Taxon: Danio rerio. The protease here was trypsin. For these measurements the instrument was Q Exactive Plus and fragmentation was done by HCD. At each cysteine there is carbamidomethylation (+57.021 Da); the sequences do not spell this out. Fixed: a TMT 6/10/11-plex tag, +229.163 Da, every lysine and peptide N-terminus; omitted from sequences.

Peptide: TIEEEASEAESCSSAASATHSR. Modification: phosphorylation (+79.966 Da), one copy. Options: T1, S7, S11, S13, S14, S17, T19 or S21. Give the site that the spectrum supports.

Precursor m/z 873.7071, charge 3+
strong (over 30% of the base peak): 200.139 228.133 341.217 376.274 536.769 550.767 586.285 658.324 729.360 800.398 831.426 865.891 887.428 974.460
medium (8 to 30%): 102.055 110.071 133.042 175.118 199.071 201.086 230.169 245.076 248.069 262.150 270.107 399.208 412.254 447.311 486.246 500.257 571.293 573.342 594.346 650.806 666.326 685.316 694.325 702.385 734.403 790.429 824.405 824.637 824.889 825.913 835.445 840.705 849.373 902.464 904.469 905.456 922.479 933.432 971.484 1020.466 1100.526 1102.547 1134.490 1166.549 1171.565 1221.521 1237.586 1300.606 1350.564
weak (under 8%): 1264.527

S7 carries the modification: TIEEEAS(+79.97)EAESCSSAASATHSR. The observation of y12 at 1221.521 and y13 at 1350.564 is consistent with S7 and inconsistent with S11. There is a fit between b4 at 702.385, b5 at 831.426 and b6 at 902.464 and S7, and none between b4 at 702.385, b5 at 831.426 and b6 at 902.464 and T1. Take y10 at 974.460, y11 at 1134.490 and y12 at 1221.521: this evidence fits S7 and not S13.

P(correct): 99%
What each peak is: imm E = 102.055; imm H = 110.071; imm C(cam) = 133.042; y1 = 175.118; cleaved tag = 230.169; y2 = 262.150; y3 = 399.208; y4 = 500.257; y5 = 571.293; b3 = 573.342; y6 = 658.324; b4 = 702.385; y7 = 729.360; y8 = 800.398; b5 = 831.426; y9 = 887.428; b6 = 902.464; b7-H3PO4 = 971.484; y10 = 974.460; b8-H3PO4 = 1100.526; y11 = 1134.490; b9-H3PO4 = 1171.565; y12 = 1221.521; b10-H3PO4 = 1300.606; y13 = 1350.564